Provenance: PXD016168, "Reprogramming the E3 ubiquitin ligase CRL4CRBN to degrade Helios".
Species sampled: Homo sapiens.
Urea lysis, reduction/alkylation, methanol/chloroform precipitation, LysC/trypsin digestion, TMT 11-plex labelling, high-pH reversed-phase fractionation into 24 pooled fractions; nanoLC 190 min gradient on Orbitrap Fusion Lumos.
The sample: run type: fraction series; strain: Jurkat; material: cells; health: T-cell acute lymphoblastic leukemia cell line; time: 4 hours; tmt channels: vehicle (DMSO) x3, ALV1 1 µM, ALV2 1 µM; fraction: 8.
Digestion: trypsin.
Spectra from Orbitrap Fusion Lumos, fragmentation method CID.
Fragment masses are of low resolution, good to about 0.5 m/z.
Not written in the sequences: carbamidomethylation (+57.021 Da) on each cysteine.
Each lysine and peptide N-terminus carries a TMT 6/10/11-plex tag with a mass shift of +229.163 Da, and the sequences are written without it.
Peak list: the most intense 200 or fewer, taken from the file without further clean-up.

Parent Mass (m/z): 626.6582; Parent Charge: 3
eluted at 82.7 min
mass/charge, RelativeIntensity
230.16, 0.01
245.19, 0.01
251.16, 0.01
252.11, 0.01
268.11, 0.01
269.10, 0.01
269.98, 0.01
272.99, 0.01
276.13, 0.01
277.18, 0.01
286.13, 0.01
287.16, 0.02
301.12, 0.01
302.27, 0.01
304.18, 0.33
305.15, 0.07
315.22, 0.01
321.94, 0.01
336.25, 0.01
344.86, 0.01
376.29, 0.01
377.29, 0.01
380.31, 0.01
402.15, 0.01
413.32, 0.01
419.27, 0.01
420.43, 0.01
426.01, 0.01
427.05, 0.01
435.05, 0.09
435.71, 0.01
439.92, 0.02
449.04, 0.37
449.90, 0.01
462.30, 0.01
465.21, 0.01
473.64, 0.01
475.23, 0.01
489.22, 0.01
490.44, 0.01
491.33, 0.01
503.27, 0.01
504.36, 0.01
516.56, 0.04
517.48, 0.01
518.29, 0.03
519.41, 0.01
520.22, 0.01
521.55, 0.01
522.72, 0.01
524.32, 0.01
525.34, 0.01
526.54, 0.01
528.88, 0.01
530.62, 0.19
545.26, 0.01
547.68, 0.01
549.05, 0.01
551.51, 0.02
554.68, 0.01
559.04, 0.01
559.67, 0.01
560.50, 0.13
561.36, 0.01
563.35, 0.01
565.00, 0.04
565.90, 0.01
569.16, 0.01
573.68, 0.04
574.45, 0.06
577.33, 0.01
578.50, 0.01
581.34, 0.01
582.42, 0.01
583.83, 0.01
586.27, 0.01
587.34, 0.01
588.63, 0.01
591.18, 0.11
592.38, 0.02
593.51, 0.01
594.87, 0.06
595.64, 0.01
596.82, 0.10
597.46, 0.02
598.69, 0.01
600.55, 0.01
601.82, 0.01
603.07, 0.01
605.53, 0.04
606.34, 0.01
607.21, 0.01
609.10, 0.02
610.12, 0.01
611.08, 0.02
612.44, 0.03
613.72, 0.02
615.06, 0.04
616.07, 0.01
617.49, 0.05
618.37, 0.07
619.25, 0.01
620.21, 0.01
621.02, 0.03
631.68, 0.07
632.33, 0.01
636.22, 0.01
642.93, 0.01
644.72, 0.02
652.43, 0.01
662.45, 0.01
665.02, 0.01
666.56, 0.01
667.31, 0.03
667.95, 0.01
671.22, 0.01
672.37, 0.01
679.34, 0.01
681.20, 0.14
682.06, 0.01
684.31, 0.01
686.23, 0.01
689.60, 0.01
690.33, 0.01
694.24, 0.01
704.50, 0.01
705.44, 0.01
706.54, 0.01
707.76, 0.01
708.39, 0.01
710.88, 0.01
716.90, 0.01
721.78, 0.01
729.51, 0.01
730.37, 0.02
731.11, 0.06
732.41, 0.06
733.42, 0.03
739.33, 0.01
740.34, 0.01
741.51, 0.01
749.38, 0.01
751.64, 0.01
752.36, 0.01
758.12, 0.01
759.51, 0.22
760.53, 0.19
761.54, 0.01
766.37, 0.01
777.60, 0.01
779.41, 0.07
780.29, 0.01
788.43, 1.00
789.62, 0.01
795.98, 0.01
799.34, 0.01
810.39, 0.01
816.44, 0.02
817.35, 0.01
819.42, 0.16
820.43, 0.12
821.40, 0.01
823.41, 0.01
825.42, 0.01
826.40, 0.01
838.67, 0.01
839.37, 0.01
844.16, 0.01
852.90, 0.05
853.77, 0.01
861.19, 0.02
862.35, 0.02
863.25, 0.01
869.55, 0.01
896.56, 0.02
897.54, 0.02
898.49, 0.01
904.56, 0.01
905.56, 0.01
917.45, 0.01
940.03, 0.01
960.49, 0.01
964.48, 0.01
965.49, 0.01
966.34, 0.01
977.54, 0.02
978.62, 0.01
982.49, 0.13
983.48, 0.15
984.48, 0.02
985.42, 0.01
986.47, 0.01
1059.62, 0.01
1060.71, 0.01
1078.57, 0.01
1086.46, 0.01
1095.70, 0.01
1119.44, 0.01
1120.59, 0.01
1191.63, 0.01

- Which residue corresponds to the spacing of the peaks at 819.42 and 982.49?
  The spacing comes out at 163.07. That corresponds to tyrosine (Y), residue mass 163.06.

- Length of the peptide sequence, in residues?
  The peptide has 14 residues.

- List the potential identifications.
  1. FITPAHYSDVVDER (0.99)

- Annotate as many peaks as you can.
  y2-NH3 = 287.16, y2 = 304.18, b6²⁺ = 449.04, y4 = 518.29, b7²⁺ = 530.62, y9²⁺ = 560.50, b8-H2O²⁺ = 565.00, y5 = 617.49, b10²⁺ = 681.20, y6 = 732.41, y6 isotope = 733.42, b5 = 759.51, y7 = 819.42, y8 = 982.49

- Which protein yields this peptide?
  Putative RNA polymerase II subunit B1 CTD phosphatase RPAP2 (RPAP2, Q8IXW5), residues 81 to 94.